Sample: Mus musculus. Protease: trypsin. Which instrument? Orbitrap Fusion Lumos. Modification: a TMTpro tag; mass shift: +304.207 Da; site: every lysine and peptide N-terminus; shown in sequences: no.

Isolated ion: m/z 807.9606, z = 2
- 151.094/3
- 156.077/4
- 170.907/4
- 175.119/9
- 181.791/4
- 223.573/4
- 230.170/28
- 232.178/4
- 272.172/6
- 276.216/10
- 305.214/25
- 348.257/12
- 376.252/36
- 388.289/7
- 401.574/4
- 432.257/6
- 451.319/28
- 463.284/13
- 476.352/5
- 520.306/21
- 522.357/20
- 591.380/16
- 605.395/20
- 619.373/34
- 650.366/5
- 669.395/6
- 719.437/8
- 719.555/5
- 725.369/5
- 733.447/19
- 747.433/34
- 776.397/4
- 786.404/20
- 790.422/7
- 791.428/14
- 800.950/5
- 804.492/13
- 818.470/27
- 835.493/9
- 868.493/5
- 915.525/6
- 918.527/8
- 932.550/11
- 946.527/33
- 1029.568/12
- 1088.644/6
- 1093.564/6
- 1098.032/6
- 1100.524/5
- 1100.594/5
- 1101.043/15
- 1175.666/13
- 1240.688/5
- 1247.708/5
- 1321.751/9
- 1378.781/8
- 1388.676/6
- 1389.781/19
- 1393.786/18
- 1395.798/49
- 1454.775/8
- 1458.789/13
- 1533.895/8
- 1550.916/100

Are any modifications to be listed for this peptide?
Yes, the following: oxidation on M8.

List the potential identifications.
ASGVQAQM[+15.9949]AK
Assignment confidence: 0.99

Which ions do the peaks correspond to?
376.252 -> b1 | 619.373 -> b4 | 747.433 -> b5 | 946.527 -> b7 | 451.319 -> y1 | 818.470 -> b6 | 305.214 -> intact tag | 520.306 -> b3 | 522.357 -> y2 | 605.395 -> y3-CH4SO | 591.380 -> a4 | 463.284 -> b2 | 804.492 -> y5-CH4SO | 1175.666 -> y9-CH4SO | 348.257 -> a1 | 1029.568 -> b8-CH4SO | 932.550 -> y6-CH4SO | 918.527 -> a7 | 719.437 -> a5 | 669.395 -> y3 | 1088.644 -> y8-CH4SO | 1093.564 -> b8 | 868.493 -> y5

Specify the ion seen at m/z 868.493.
The signal at m/z 868.493 is annotated y5: the last 5 residues (AQMAK), charge 1+.

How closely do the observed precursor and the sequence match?
The calculated m/z equals 807.9601; accordingly, the error equals +0.6 ppm.

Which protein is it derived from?
RNA-binding motif, single-stranded-interacting protein 2 (Rbms2, Q8VC70), residues 121 to 130.

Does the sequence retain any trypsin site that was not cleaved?
No missed cleavages.